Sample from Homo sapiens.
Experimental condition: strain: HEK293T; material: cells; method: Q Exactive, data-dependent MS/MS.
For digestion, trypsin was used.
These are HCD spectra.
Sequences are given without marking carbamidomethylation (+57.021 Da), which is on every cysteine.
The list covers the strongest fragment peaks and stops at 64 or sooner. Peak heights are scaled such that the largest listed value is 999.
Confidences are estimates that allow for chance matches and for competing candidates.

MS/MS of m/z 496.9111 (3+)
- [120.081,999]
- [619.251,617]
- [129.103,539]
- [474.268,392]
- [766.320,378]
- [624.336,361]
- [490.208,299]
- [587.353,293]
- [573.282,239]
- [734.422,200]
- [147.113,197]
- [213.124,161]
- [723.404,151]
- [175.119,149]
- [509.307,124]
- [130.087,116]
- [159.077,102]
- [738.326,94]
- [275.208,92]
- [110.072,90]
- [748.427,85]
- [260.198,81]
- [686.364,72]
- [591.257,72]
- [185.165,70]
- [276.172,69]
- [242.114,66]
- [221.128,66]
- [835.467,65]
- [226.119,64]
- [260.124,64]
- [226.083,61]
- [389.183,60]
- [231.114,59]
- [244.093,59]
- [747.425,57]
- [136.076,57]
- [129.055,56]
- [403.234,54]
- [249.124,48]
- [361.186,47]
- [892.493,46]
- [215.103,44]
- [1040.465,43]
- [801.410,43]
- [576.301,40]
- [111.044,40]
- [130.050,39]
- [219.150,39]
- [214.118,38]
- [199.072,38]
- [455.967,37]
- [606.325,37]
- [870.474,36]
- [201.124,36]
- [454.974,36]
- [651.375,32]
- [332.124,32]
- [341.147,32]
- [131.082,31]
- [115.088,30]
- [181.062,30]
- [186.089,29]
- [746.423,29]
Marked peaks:
- y1, 147.113
- y2, 275.208
- y4, 509.307
- y5, 624.336
- y6, 723.404
- y7, 870.474
- b4, 490.208
- b5, 619.251
- b6, 766.320
- y1-H2O, 129.103
- y1-NH3, 130.087
- y5-H2O, 606.325
- a5, 591.257
- a6, 738.326
- VD internal, 215.103
- FK internal, 276.172
- imm F, 120.081
Best hit: RMSDEFVDSFKK
Estimated confidence: 99%
Molecular formula: C65H101N17O21S | Explained intensity: 54% | From protein: Bcl2-associated agonist of cell death (BAD, Q92934) | Position in protein: 116-127 | Taxon: Homo sapiens | Order not shown by the fragments: R1-D4, S9-F10